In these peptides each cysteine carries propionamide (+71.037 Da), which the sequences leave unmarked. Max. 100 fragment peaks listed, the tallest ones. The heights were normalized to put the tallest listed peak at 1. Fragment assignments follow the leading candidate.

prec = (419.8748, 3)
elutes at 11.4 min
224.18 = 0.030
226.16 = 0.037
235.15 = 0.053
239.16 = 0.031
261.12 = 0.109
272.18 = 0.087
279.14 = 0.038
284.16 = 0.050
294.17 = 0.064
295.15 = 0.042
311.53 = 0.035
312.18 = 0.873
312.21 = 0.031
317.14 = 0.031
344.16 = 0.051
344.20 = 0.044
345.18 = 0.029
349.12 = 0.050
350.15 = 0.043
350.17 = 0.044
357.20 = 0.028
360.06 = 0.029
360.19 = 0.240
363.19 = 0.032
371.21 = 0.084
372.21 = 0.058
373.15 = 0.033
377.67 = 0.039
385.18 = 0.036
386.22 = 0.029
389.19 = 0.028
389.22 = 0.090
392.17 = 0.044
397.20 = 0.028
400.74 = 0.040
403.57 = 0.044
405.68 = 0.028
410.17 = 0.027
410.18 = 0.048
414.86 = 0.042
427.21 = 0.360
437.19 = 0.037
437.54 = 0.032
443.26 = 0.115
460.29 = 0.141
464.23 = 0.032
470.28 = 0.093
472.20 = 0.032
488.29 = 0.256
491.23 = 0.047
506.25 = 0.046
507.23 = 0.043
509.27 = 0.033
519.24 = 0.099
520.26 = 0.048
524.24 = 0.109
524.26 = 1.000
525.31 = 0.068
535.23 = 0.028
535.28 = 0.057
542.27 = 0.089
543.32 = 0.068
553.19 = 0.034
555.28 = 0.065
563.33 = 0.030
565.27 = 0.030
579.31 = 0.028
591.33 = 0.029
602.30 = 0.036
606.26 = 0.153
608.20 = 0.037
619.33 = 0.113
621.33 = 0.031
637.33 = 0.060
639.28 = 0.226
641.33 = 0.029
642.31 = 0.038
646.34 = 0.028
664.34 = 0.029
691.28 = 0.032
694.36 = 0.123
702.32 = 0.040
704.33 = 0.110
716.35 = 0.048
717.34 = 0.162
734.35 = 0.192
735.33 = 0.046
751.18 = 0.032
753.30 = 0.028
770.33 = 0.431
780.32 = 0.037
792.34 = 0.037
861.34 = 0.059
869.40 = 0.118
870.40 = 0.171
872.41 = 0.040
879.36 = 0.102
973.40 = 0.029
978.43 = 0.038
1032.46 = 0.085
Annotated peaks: 226.16 -> b(2); 261.12 -> internal-PY; 294.17 -> y(2)-H2O; 295.15 -> y(2)-NH3; 312.18 -> y(2); 350.15 -> internal-PDH; 360.19 -> internal-PYV; 371.21 -> b(3)-H2O; 389.22 -> b(3); 410.18 -> y(3)-NH3; 427.21 -> y(3); 460.29 -> a(4); 470.28 -> b(4)-H2O; 488.29 -> b(4); 506.25 -> y(4)-H2O; 507.23 -> y(4)-NH3; 524.26 -> y(4); 565.27 -> y(9)++; 591.33 -> a(5); 602.30 -> b(5)-NH3; 606.26 -> internal-PYVMD; 619.33 -> b(5); 639.28 -> y(5); 716.35 -> b(6)-H2O; 717.34 -> b(6)-NH3; 734.35 -> b(6); 753.30 -> y(6)-NH3; 770.33 -> y(6); 869.40 -> y(7); 1032.46 -> y(8)
Peptide call: KPYVMDPDHR
Certainty: very strong
Other candidates: n/a
Mods: none
Monoisotopic mass: 1256.5972 Da
Error: +4.3 ppm
Share of listed intensity explained: 61%
Cleavages seen: 8 of 9
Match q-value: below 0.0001
Source protein: AP-3 complex subunit beta-2 (AP3B2, Q13367)
Taxon: Homo sapiens
Residues whose order the peaks leave open: H9-R10

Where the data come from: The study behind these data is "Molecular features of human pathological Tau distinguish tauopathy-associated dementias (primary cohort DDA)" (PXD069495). Organism: Homo sapiens. Experimental condition: material: cerebral cortex; clinical group: Alzheimer disease; extract: sarkosyl-insoluble fraction. Protein cleavage by trypsin. Spectrometer: timsTOF Pro.